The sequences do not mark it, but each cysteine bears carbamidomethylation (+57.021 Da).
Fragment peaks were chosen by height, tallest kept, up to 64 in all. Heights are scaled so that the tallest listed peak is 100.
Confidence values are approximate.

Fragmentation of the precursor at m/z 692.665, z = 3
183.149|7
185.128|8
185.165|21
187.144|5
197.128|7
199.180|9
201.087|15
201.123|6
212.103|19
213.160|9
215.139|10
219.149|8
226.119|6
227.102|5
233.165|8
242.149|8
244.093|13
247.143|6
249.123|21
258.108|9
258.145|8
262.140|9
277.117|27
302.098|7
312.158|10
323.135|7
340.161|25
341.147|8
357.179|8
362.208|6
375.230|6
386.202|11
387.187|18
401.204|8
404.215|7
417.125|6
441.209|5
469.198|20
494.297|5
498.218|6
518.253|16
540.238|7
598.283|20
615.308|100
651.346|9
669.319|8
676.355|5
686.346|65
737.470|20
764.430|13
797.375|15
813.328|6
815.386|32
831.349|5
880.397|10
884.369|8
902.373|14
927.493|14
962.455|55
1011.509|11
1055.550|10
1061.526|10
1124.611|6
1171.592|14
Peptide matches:
- AEDN(+0.98)ADTLALVFEAPNQEK (strong)
Elemental formula: C89H138N22O35
Explained intensity: 69%
Protein's organism: Homo sapiens
Order taken from the database: A1-E2, D3-A9, Q17-K19
Marked peaks: int LA 185.128 | int LV-CO 185.165 | int TL-CO 187.144 | int TL-H2O 197.128 | b2 201.087 | int PN 212.103 | int LV 213.160 | int TL 215.139 | int VF-CO 219.149 | int VF 247.143 | int FE-CO 249.123 | int QE 258.108 | y2-H2O 258.145 | int FE 277.117 | int DN(+0.98)A 302.098 | int PNQ 340.161 | y3-H2O 386.202 | y3-NH3 387.187 | int ADTL 401.204 | y3 404.215 | int DN(+0.98)AD 417.125 | y4 518.253 | y5-NH3 598.283 | y5 615.308 | y6-NH3 669.319 | y6 686.346 | y7-H2O 797.375 | b8-H2O 813.328 | y7 815.386 | b9-H2O 884.369 | b9 902.373 | y8 962.455 | y9 1061.526

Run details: organism=Homo sapiens. Recorded for this sample: strain: SupT1; material: whole-cell lysate; dataset: whole-cell proteome. The protein sample was treated with trypsin for digestion. Data were collected on Q Exactive. The software merged each recognised isotope cluster into one peak at charge 1.